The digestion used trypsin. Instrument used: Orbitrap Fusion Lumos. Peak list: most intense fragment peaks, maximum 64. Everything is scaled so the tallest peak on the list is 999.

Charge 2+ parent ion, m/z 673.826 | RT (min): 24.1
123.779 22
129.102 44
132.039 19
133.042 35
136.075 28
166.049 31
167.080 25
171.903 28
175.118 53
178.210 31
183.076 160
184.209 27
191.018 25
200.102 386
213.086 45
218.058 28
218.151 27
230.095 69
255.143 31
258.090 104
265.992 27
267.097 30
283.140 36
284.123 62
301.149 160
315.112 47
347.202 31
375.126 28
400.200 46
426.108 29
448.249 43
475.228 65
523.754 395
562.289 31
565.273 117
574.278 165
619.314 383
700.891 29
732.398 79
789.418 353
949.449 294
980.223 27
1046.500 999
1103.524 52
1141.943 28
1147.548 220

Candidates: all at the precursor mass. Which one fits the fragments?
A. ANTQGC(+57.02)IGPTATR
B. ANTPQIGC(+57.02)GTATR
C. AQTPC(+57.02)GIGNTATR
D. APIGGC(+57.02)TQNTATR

C. Matches among the b and y ions: 3 for A, 3 for B, 15 for C and 4 for D.

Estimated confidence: near certain, 99%
Fragment assignments: 133.042 (imm. C(cam)); 175.118 (y1); 183.076 (b2-NH3); 200.102 (b2); 218.058 (C(+57.02)G internal); 230.095 (PC(+57.02)-CO internal); 258.090 (PC(+57.02) internal); 283.140 (b3-H2O); 284.123 (b3-NH3); 301.149 (b3); 315.112 (PC(+57.02)G internal); 347.202 (y3); 448.249 (y4); 475.228 (y9++); 523.754 (y10++); 562.289 (y5); 565.273 (y11-H2O++); 574.278 (y11++); 619.314 (y6); 732.398 (y7); 789.418 (y8); 949.449 (y9); 1046.500 (y10); 1147.548 (y11)